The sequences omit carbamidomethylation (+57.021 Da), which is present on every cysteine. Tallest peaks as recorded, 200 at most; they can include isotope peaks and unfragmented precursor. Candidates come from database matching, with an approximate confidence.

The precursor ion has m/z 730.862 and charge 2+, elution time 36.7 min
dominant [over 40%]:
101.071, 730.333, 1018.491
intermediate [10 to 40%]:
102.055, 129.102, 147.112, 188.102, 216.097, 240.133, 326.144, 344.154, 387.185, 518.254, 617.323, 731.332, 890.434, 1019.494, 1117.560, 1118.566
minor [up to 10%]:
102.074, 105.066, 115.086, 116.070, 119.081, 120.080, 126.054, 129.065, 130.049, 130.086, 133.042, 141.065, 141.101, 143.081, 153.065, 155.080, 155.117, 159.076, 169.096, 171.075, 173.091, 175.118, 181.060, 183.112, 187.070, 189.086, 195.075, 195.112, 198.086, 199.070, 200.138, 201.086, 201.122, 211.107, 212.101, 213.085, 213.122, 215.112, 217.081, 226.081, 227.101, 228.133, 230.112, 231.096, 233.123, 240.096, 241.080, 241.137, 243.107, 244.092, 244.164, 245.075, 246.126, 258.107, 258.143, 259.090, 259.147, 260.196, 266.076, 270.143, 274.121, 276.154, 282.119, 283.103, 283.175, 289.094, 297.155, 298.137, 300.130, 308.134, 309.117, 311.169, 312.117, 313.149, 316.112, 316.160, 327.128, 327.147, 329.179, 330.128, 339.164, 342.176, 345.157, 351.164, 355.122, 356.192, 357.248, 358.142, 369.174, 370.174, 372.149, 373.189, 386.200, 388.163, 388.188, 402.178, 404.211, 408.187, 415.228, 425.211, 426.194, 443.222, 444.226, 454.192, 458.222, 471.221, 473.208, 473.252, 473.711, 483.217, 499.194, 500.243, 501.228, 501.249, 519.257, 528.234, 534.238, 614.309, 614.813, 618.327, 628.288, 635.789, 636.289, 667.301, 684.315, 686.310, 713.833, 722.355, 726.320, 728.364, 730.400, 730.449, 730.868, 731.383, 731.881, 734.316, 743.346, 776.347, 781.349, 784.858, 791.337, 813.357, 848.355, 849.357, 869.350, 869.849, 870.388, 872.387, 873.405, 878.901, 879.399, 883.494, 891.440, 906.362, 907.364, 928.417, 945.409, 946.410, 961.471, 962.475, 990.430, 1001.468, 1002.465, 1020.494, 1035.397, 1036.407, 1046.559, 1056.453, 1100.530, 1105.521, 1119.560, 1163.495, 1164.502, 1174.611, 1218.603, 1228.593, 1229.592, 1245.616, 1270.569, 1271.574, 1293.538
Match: NTQVGACIVNQEK [very strong]
PTMs: only the fixed ones
Monoisotopic mass: 1459.7089 Da
Intensity explained: 55%
Backbone bonds with an ion: 10 of 12
Neutral mass: 1459.709 Da
Stretches of unproven order: N1-T2, C7-I8
Assigned peaks:
101.071 immonium Q
102.055 immonium E
102.074 immonium Q isotope
129.065 int(GA)
129.102 y1-H2O
130.086 y1-NH3
133.042 immonium C(cam)
147.112 y1
188.102 a2
198.086 b2-H2O
199.070 b2-NH3
200.138 int(QV-CO)
212.101 int(TQ-H2O)
215.112 int(NQ-CO)
216.097 b2
228.133 int(QV)
230.112 int(TQ)
240.096 int(QE-H2O)
243.107 int(NQ)
246.126 int(CI-CO)
258.107 int(QE)
258.143 y2-H2O
259.147 y2-H2O isotope
274.121 int(CI)
276.154 y2
289.094 int(GAC)
311.169 int(TQV-H2O)
316.160 a3
326.144 b3-H2O
327.128 b3-NH3
327.147 b3-H2O isotope
329.179 int(TQV)
342.176 int(VNQ)
344.154 b3
345.157 int(ACI)
356.192 int(QVGA)
372.149 int(NQE)
373.189 int(CIV)
386.200 y3-H2O
387.185 y3-NH3
388.163 int(VGAC)
388.188 y3-NH3 isotope
402.178 int(GACI)
404.211 y3
415.228 a4
425.211 b4-H2O
426.194 b4-NH3
443.222 b4
444.226 int(ACIV)
483.217 b5-NH3
500.243 b5
501.228 y4-NH3
518.254 y4
519.257 y4 isotope
614.309 y11-H2O++
614.813 y11-H2O++ isotope
617.323 y5
618.327 y5 isotope
873.405 y7-NH3
890.434 y7
891.440 y7 isotope
961.471 y8
962.475 y8 isotope
1001.468 y9-NH3
1002.465 y9-NH3 isotope
1018.491 y9
1019.494 y9 isotope
1020.494 y9 2nd isotope
1100.530 y10-NH3
1117.560 y10
1118.566 y10 isotope
1119.560 y10 2nd isotope
1228.593 y11-NH3
1229.592 y11-NH3 isotope
1245.616 y11

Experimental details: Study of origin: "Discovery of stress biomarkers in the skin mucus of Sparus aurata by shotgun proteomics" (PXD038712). Sample species: Sparus aurata. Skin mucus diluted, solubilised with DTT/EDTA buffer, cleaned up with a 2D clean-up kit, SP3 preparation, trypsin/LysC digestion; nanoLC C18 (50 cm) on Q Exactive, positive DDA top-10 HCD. Cleavage enzyme: trypsin. Spectrometer: Q Exactive.